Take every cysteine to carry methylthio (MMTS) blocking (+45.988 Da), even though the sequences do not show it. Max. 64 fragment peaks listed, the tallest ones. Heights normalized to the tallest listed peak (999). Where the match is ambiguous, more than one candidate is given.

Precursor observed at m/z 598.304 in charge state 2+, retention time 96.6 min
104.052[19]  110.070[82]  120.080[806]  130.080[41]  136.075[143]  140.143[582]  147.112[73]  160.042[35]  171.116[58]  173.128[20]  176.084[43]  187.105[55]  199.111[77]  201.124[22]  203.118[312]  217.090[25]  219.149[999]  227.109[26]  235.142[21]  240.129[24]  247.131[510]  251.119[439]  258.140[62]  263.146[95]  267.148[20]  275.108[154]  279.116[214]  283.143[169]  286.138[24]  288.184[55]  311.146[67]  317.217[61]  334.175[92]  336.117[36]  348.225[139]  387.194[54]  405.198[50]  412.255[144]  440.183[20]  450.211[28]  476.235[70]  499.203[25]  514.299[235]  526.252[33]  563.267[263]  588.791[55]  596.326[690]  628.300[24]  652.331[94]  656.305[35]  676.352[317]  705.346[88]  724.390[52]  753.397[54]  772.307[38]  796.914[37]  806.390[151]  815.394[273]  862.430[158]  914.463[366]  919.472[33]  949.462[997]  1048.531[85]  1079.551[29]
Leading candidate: FVSWLSAEQ[+0.9840]K
Confidence in the match: 98%
Modified residues: deamidation on Q9 | Chemical formula: C56H82N12O17 | Calculated mass: 1194.5921 Da | Backbone bonds with an ion: 8 of 9 | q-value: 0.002 | Species: Heligmosomoides polygyrus | Order not shown by the fragments: E8-Q9
Annotated peaks: 120.08 [immonium F] | 147.11 [y1] | 219.15 [a2] | 334.18 [b3] | 405.20 [y3] | 476.24 [y4] | 563.27 [y5] | 676.35 [y6] | 862.43 [y7] | 949.46 [y8] | 1048.53 [y9]

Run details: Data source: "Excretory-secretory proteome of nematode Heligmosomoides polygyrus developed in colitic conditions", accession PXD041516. The sample was obtained from Heligmosomoides polygyrus bakeri. The study compares the excretory-secretory proteins of Heligmosomoides polygyrus bakeri fourth-stage larvae, males and females, that developed in mice with dextran sulphate sodium-induced colitis or in untreated control mice. Larvae were collected six days after infection, cultured by sex, and their secreted proteins identified by LC-MS/MS. Sample details: material: excretory-secretory products; time: L4 stage (6 days post infection). Cleaved with trypsin. The experiment used LTQ Orbitrap Elite as its mass spectrometer.